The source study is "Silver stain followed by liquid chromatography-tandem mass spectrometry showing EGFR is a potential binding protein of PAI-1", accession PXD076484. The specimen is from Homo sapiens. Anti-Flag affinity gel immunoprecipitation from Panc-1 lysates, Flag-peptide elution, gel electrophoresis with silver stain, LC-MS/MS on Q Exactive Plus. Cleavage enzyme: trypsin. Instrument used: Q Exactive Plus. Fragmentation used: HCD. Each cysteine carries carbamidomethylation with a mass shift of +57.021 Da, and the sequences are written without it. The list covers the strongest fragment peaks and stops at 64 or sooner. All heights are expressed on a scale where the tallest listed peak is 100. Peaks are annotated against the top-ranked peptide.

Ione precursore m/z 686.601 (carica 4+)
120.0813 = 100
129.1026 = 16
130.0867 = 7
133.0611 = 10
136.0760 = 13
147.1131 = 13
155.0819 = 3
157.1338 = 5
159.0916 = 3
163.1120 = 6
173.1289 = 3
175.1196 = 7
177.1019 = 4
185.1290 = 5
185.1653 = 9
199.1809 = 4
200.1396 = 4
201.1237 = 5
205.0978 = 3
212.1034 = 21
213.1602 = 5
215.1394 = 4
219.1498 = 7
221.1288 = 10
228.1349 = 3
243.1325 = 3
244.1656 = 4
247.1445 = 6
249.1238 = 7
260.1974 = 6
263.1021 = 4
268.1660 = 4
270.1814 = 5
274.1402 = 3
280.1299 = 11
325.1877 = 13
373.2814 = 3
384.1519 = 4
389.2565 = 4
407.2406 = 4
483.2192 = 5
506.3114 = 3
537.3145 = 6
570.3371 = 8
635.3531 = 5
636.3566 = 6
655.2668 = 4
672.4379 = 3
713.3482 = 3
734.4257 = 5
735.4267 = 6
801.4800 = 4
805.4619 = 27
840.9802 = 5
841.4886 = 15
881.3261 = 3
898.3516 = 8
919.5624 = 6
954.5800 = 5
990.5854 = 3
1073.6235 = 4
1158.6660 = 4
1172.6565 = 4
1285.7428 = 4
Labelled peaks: y1+ 147.11, y2+ 260.20, y3+ 373.28, y6+ 672.44, y7+ 801.48, y10+ 1172.66, y11+ 1285.74, y14++ 805.46, y14+++ 537.31, y15++ 840.98, y1-H2O+ 129.10, y1-NH3+ 130.09, b4-H2O+ 384.15, b5-H2O+ 483.22, b7-H2O+ 655.27, b10-H2O+ 898.35, internal GF-CO 177.10, internal NI-CO 200.14, internal GF 205.10, internal PN 212.10, internal LE-CO 215.14, internal NI 228.13, internal LE 243.13, internal PNI 325.19, imm. F 120.08
Potential peptides:
- DATNVGDEGGFAPNILENKEGLELLK: 0.90
Modifications: none
Elemental formula: C119H191N31O43
Bond coverage: 9 of 25
Source protein: Alpha-enolase (ENO1, P06733)
Residues: 203-228